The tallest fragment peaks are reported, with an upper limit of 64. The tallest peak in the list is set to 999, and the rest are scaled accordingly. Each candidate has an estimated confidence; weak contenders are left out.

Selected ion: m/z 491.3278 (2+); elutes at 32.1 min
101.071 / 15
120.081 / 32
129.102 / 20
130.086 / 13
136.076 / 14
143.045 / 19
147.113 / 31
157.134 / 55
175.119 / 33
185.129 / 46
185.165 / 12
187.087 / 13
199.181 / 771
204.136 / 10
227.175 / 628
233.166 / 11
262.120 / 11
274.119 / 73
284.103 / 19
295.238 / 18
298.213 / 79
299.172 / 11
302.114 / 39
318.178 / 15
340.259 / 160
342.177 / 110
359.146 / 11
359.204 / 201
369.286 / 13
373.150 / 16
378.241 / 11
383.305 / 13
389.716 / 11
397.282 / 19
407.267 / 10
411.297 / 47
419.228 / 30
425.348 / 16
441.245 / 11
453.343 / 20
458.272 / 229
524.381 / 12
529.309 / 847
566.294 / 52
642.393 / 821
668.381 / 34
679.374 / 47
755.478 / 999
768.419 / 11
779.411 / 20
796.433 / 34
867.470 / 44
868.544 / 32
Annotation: y1 = 175.119 | y3 = 359.204 | y4 = 458.272 | y5 = 529.309 | y6 = 642.393 | y7 = 755.478 | y7^2 = 378.241 | b2 = 227.175 | b3 = 340.259 | b4 = 453.343 | b5 = 524.381 | y3-NH3 = 342.177 | y4-NH3 = 441.245 | a2 = 199.181 | a4 = 425.348 | internal LA-CO = 157.134 | internal LA = 185.129 | internal ILA = 298.213 | internal ILAV = 397.282 | internal IILA = 411.297
Match: LIILAVPSR (high, 99%)
PTMs: none; Precursor mass error: +2.8 ppm; Explained intensity: 87%; Bonds covered: 6 of 8; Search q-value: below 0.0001; Observed mass: 980.641 Da; Residues the ladder does not order: P7-S8

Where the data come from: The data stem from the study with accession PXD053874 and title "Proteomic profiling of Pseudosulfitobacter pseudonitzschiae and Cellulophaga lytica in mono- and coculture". Species in the dataset: Cellulophaga lytica and Pseudosulfitobacter pseudonitzschiae. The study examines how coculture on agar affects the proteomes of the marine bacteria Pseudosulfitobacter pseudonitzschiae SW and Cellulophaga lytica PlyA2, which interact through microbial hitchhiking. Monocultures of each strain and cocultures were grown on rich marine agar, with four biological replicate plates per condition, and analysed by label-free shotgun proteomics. The sample: material: cells from agar colonies; medium: RMAR agar (1.2% agar). The sample was digested using trypsin. The fragmentation method was HCD, and the measurements were made on Orbitrap Exploris 480.